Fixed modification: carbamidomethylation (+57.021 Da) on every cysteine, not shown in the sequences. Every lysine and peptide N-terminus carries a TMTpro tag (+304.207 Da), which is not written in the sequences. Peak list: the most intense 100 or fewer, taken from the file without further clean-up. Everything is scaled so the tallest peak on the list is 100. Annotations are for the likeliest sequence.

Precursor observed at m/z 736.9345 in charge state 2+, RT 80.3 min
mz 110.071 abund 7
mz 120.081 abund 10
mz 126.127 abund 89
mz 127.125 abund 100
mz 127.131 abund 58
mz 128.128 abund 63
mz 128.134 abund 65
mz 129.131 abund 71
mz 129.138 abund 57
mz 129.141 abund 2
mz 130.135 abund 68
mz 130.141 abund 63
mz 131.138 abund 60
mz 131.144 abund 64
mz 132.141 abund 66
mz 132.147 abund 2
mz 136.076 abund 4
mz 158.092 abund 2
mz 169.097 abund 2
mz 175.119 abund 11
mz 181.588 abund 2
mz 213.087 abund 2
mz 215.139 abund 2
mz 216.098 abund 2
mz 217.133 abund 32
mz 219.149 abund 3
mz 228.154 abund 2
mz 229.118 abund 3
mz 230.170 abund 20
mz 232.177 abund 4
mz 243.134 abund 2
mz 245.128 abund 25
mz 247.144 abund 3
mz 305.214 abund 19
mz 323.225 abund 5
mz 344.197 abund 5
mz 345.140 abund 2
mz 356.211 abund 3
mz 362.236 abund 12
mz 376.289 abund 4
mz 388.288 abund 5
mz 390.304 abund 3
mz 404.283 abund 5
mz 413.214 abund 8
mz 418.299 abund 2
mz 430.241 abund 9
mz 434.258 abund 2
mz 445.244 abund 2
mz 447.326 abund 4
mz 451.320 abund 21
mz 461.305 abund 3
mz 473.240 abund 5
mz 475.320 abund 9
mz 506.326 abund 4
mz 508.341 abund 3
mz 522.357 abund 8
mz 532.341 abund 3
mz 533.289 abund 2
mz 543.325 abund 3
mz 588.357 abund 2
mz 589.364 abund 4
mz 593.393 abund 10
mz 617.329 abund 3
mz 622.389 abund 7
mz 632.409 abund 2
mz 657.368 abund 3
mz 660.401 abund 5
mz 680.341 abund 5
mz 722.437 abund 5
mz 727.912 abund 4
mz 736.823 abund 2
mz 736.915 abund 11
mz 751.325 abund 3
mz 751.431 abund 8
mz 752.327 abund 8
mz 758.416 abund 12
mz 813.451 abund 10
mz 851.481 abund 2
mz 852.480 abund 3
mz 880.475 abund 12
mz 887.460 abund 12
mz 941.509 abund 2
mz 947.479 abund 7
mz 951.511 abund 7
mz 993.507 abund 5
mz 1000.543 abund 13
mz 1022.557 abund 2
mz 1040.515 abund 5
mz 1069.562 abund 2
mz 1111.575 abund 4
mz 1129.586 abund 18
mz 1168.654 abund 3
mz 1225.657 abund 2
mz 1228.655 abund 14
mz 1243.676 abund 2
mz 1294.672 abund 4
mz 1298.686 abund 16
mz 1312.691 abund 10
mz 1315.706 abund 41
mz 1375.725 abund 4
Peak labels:
- y1 +K, 451.320
- y2 +A, 522.357
- y3 +A, 593.393
- y4 +E, 722.437
- y5 +E, 851.481
- b1 +G, 362.236
- b2 +L, 475.320
- b3 +F, 622.389
- b4 +E, 751.431
- b5 +E, 880.475
- b6 +A, 951.511
- b7 +A, 1022.557
- a2, 447.326
- a5, 852.480
- imm F, 120.081
- whole tag, 305.214
- reporter ion, 126.127
- reporter ion, 127.125
- reporter ion, 127.131
- reporter ion, 128.128
- reporter ion, 128.134
- reporter ion, 129.131
- reporter ion, 129.138
- reporter ion, 129.141
- reporter ion, 130.135
- reporter ion, 130.141
- reporter ion, 131.138
- reporter ion, 131.144
- reporter ion, 132.141
- reporter ion, 132.147
First choice: GLFEEAAK
ID confidence: 99%
Molecular formula: C55[13C]14H111N11[15N]4O19 | Theoretical neutral mass: 1471.8532 Da | Share of listed intensity explained: 69% | Cleavages seen: 7 of 7

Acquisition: Taxon: Mus musculus. Digest: trypsin. Tandem mass spectra were obtained on Orbitrap Fusion Lumos.